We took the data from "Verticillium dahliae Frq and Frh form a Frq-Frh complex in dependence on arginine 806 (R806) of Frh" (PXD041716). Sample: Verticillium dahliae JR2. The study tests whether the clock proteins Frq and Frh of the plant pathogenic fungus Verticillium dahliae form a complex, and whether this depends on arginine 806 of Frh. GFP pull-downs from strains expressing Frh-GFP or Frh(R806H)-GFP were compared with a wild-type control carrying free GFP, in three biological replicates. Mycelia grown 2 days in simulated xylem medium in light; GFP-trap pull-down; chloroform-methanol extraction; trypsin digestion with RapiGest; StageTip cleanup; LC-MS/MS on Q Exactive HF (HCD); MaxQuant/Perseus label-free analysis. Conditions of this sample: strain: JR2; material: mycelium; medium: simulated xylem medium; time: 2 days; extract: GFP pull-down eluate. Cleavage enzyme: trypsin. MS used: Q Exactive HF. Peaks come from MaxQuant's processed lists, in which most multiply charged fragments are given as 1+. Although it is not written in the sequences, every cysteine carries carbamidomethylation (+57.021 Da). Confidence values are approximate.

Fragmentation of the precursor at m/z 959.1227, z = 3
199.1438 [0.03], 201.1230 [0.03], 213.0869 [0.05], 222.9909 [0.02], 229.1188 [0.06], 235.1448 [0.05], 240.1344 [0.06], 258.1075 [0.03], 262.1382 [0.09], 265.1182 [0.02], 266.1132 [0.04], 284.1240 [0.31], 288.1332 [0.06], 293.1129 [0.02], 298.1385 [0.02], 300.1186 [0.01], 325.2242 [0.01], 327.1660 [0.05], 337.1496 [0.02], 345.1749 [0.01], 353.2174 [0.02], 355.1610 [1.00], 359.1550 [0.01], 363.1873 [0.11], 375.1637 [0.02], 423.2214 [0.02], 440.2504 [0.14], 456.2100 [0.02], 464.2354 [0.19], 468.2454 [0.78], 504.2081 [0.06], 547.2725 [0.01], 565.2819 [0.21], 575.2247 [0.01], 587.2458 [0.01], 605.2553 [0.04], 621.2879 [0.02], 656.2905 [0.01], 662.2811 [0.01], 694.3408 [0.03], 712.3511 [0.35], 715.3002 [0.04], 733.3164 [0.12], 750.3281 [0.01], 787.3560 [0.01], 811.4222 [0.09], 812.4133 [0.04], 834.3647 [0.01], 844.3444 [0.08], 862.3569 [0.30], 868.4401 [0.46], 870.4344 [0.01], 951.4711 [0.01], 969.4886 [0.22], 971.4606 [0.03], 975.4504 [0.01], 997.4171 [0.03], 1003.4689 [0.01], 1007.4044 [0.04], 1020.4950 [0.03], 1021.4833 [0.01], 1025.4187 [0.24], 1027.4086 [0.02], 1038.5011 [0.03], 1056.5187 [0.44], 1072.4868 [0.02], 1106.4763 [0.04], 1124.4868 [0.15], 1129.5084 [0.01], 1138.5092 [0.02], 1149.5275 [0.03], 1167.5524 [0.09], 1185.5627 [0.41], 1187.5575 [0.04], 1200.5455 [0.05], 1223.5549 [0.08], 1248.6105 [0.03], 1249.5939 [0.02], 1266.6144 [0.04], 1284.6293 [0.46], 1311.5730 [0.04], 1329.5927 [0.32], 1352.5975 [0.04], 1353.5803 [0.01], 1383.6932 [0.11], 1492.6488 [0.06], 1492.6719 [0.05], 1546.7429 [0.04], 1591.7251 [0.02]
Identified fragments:
* 262.1382 = y2 +DK
* 363.1873 = y3 +T
* 464.2354 = y4 +T
* 565.2819 = y5 +T
* 712.3511 = y6 +F
* 811.4222 = y7 +V
* 868.4401 = y8 +G
* 969.4886 = y9 +T
* 1056.5187 = y10 +S
* 1185.5627 = y11 +E
* 1284.6293 = y12 +V
* 1383.6932 = y13 +V
* 213.0869 = b2 +DP
* 284.1240 = b3 +A
* 355.1610 = b4 +A
* 468.2454 = b5 +I
* 1072.4868 = b10
* 1129.5084 = b11 +G
* 1200.5455 = b12 +A
* 1329.5927 = b13 +E
* 1492.6488 = b14 +Y
* 1591.7251 = b15 +V
* 345.1749 = y3-H2O
* 547.2725 = y5-H2O
* 694.3408 = y6-H2O
* 951.4711 = y9-H2O
* 1038.5011 = y10-H2O
* 1167.5524 = y11-H2O
* 1266.6144 = y12-H2O
* 266.1132 = b3-H2O
* 337.1496 = b4-H2O
* 1311.5730 = b13-H2O
* 327.1660 = a4
* 440.2504 = a5
* 199.1438 = internal VV
* 201.1230 = internal VE-CO
* 229.1188 = internal VE
* 240.1344 = internal PAA
* 258.1075 = internal GAE
* 265.1182 = internal EY-CO
* 288.1332 = internal PW(+3.99)
* 293.1129 = internal EY
* 353.2174 = internal PAAI
* 359.1550 = internal ETGA
* 375.1637 = internal PW(+3.99)S
* 504.2081 = internal PW(+3.99)SE
* 605.2553 = internal PW(+3.99)SET
* 662.2811 = internal PW(+3.99)SETG
Match: DPAAIPW(+3.99)SETGAEYVVESTGVFTTTDK
ID confidence: fairly high
Chemical formula: C127H191N29O47
Monoisotopic mass: 2874.3447 Da
Precursor mass error: +0.5 ppm
Intensity explained: 79%
Cleavages seen: 20 of 26
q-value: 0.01
Measured neutral mass: 2874.346 Da
Residues whose order the peaks leave open: D1-P2, P6-T10, D26-K27